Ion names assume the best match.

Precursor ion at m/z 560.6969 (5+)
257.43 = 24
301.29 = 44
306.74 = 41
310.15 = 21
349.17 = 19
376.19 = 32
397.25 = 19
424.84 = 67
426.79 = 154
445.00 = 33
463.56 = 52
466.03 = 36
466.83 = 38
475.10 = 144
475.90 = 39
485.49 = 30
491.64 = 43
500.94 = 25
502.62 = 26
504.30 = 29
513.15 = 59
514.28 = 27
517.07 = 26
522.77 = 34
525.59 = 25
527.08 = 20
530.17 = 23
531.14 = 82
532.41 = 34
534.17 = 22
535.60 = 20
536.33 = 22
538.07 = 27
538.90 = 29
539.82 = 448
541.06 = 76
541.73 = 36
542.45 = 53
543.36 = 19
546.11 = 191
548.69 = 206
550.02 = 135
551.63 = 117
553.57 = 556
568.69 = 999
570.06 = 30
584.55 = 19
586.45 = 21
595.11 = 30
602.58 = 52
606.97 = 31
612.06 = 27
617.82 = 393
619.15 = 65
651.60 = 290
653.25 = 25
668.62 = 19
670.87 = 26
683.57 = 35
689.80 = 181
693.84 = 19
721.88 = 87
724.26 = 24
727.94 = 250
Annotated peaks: y1 at 376.19 | y14(3+) at 568.69 | y15(3+) at 617.82 | y16(3+) at 651.60 | y17(3+) at 689.80 | y18(3+) at 727.94 | b3 at 532.41 | a3 at 504.30
Proposed peptide: [+229.1629]-SQSSNDTFPTAMHIAAAVEVHK[+229.1629]
Certainty: almost certain, 98%
Lower-ranked matches: nothing close
Elemental formula: C116[13C]8H197N31[15N]2O38S; Calculated monoisotopic mass: 2798.4427 Da; Protein match: Fumarate hydratase, mitochondrial (Fh, P97807); Residues: 181-202; Measured neutral mass: 2798.448 Da; Order taken from the database: S1-S3, P9-H21

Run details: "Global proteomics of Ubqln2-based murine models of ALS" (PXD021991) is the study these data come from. Species in the dataset: Homo sapiens and Mus musculus. The sample: material: hippocampus; tmt channels: Ubqln2 knockout and wild type littermates mixed; method: TMT10-plex SPS-MS3, Orbitrap Fusion; fraction: 8. Protease for the digest: trypsin. Fragmentation: CID. Expect fragment mass errors of up to 0.5 m/z.